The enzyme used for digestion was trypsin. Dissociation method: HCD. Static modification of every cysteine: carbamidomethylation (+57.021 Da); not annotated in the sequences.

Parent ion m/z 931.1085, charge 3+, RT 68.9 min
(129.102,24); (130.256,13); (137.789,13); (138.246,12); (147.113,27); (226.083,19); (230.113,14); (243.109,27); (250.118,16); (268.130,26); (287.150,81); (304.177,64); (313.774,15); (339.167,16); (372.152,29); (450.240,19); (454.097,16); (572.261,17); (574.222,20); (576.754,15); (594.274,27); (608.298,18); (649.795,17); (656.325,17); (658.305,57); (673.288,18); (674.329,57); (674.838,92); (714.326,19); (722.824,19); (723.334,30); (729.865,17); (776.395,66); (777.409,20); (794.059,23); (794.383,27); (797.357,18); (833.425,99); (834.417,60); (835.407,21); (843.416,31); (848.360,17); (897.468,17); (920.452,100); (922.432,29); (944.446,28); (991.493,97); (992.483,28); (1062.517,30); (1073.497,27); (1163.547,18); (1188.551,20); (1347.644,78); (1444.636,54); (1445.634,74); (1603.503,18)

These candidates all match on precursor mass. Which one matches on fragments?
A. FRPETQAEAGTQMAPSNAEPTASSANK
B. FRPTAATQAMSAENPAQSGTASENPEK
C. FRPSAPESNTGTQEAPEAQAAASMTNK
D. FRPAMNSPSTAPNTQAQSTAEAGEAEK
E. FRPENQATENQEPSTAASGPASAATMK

E; FRPENQATENQEPSTAASGPASAATMK.

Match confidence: 0.99
Matched peaks:
147.113	y1
450.240	y4
608.298	y6
776.395	y8
833.425	y9
920.452	y10
991.493	y11
1062.517	y12
1347.644	y15
674.329	y15++
304.177	b2
843.416	b7
944.446	b8
1073.497	b9
594.274	b10++
658.305	b11++
1444.636	b12
722.824	b12++
129.102	y1-H2O
794.383	y17-NH3++
287.150	b2-NH3
649.795	b11-NH3++
714.326	b12-NH3++
230.113	internal AAS
243.109	internal NQ
372.152	internal ENQ
1445.634	b12 isotope